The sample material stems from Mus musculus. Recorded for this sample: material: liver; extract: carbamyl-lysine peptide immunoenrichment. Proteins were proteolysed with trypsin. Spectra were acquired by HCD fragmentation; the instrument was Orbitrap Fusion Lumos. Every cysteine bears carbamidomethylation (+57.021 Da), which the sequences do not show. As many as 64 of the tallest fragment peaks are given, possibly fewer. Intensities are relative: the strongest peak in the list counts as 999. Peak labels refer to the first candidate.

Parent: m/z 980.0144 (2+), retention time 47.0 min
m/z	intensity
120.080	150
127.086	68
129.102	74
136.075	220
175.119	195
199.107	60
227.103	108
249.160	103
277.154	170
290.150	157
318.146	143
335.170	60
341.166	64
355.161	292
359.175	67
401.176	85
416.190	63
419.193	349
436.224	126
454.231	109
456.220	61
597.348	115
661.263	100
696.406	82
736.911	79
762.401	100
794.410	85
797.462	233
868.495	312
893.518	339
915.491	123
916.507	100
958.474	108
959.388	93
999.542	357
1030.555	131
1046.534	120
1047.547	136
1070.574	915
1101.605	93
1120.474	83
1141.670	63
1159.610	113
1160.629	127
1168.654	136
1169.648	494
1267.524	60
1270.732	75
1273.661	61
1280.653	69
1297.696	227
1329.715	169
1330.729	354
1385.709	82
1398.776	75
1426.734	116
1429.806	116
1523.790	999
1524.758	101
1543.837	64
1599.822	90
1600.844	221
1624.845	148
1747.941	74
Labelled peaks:
175.119 → y1 +R
1047.547 → y9
1160.629 → y10 +L
1330.729 → y12 +GL
1429.806 → y13 +V
1543.837 → y14 +N
1600.844 → y15 +G
1747.941 → y16 +F
359.175 → b3 +NPF
416.190 → b4 +G
341.166 → b3-H2O
120.080 → Imm-F
Assignment: NPFGNVGLLM[+15.9949]GEAGK[+42.0106]QLR, probability 35%